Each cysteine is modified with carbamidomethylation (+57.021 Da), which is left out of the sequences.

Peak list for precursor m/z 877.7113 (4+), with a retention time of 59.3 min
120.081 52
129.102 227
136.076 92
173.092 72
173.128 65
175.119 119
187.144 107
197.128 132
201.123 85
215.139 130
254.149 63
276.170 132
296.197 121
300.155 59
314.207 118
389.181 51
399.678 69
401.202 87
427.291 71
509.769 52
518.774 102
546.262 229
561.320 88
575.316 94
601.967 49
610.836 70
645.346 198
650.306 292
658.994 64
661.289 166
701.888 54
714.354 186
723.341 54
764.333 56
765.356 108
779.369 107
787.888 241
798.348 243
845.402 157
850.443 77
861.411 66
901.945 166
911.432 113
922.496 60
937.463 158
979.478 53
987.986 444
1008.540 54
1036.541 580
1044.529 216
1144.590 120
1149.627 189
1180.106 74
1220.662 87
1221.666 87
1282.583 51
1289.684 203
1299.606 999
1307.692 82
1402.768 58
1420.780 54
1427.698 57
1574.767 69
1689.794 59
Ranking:
1) ITVLVGHDSNIASLLTALDFKPYQLHDQNER, 0.99
Modifications: none; Error: +0.1 ppm; Share of listed intensity explained: 91%; Protein match: Glucose-1-phosphatase (agp, P19926); Location: 305-335; Protein's organism: Escherichia coli; Residues whose order the peaks leave open: I1-T2, V5-S9, P22-Q24, Q28-E30
Assignments:
1299.606 → y10
1036.541 → b10
987.986 → y16^2
650.306 → y10^2
798.348 → y6
787.888 → y12^2
546.262 → y4
1044.529 → y17^2
1289.684 → b13-H2O
645.346 → b13-H2O^2
1149.627 → b11
714.354 → y11^2
901.945 → y14^2
661.289 → y5
937.463 → y15^2
845.402 → y13^2
197.128 → b2-H2O
276.170 → internal-FK
215.139 → b2
296.197 → b3-H2O
1144.590 → y19^2
175.119 → y1
314.207 → b3
911.432 → y7
187.144 → a2
779.369 → y12-NH3^2
518.774 → b10^2
575.316 → b11^2
136.076 → imm. Y
401.202 → internal-TALD
1221.666 → b12 isotope
1220.662 → b12
201.123 → internal-TV
1307.692 → b13
1180.106 → y20^2
173.092 → internal-TA
427.291 → b4
610.836 → b12^2
1574.767 → y12
399.678 → y6^2
173.128 → internal-TV-CO
658.994 → y16^3
922.496 → b9
1689.794 → y13
300.155 → internal-ALD
1402.768 → b14-H2O
1427.698 → y11
701.888 → b14-H2O^2
1008.540 → a10
1420.780 → b14
979.478 → y16-NH3^2
509.769 → b10-H2O^2
120.081 → imm. F
389.181 → internal-PYQ
1282.583 → y10-NH3

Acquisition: The sample was sourced from Escherichia coli. Escherichia coli K12 cells were grown with the photo-reactive amino acid photo-leucine and UV crosslinked in vivo; the membrane fraction was digested and crosslinked peptides enriched by strong cation exchange and size-exclusion chromatography. The crosslinks serve as distance restraints for AlphaLink, a modified AlphaFold2 that integrates experimental contacts into structure prediction. Experimental condition: run type: fraction series; strain: K12; material: cells; treatment: photo-leucine labelling and in-cell UV crosslinking; dose: 0.75 mM photo-leucine; time: 22 h growth; medium: M9 minimal medium with 0.2% glucose; extract: membrane fraction, crosslinked peptides enriched by SCX and SEC; fraction: SCX20_SEC6. The enzyme used for digestion was trypsin. Instrument: Orbitrap Fusion Lumos.